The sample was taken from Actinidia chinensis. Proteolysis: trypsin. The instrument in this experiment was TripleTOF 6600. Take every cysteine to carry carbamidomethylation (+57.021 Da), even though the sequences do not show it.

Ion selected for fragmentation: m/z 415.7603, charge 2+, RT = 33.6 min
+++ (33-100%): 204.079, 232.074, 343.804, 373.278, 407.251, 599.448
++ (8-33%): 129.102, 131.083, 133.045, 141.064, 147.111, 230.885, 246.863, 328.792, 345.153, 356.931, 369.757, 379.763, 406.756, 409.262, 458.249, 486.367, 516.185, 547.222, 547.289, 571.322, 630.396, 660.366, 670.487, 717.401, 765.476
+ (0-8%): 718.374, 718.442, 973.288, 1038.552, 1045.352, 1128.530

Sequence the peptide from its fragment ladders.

Precursor: m/z 415.7603; charge: 2+; neutral mass: 829.506 Da.

Start at 19.018 (water plus a proton) and follow the y series from the C-terminus:
y1 147.111: +128.093 = K
y3 373.278: +226.167 = a gap consistent with L/I + L/I
y4 486.367: +113.089 = L/I
y5 599.448: +113.081 = L/I
y6 670.487: +71.039 = A
Whole peptide (MH+) minus the last y ion: 160.03 = C(+57.02)

b fragments, read from the N-terminus, starting with one proton (1.007):
b2 232.074: +231.067 = a gap, perhaps A + C(+57.02)
b3 345.153: +113.079 = L/I
b4 458.249: +113.096 = L/I
b5 571.322: +113.073 = L/I
Remainder from the last b ion to MH+ minus water: 241.18 = a gap, perhaps K + L/I

Between the cleavages of b 571.322 and y 147.111, by the precursor mass: 113.09 = L/I

CALLLLK is the matched peptide, and its calculated mass is 829.510 Da. The masses do not tell L from I, so that choice is not read from the ladders.

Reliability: 99%
Annotation: [(147.111, "y1"), (373.278, "y3"), (486.367, "y4"), (599.448, "y5"), (670.487, "y6"), (232.074, "b2"), (345.153, "b3"), (458.249, "b4"), (571.322, "b5"), (129.102, "y1-H2O"), (133.045, "a1"), (204.079, "a2"), (406.756, "precursor-H2O(2+)"), (407.251, "precursor-NH3(2+)")]